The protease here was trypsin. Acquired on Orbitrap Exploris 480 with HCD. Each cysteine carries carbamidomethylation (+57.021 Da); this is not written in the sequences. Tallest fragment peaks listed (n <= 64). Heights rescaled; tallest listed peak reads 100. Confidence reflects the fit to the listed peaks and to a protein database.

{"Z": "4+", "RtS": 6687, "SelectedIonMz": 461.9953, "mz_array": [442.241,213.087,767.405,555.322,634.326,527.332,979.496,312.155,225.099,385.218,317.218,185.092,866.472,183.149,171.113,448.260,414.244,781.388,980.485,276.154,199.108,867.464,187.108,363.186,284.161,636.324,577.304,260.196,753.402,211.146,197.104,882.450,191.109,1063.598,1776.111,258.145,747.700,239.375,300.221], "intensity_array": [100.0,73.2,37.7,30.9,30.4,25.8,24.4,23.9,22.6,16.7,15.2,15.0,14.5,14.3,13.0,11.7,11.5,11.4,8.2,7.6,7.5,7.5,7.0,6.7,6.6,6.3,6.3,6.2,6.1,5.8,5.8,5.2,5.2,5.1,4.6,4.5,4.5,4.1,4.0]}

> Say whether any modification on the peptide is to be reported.
No reportable modification.

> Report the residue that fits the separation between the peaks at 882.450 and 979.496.
The gap amounts to 97.046; the matching residue is proline (P) at residue mass 97.053.

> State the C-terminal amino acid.
Lysine (K)

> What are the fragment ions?
* 442.241 = b4
* 213.087 = int PD
* 767.405 = b7
* 555.322 = b5
* 634.326 = y6
* 527.332 = a5
* 979.496 = y9
* 312.155 = int PDV
* 385.218 = b3
* 317.218 = y3
* 185.092 = int PD-CO
* 866.472 = b8
* 183.149 = int LP-CO
* 171.113 = int GL
* 448.260 = y4
* 414.244 = a4
* 781.388 = y7
* 199.108 = int PT
* 577.304 = y5
* 260.196 = y2
* 211.146 = int LP
* 882.450 = y8

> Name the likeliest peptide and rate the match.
{"RVEGLPDVPTFGEMGLK": "high, 99%"}

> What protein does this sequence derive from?
Extra-cytoplasmic Solute Receptor protein (bug, Q1LR19), residues 230 to 246.

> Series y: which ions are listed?
y2, y3, y4, y5, y6, y7, y8 and y9.

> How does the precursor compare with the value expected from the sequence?
By calculation the m/z is 461.9948, which means an error of +1.0 ppm.

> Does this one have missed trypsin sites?
No cut occurred after R1, so the count is 1.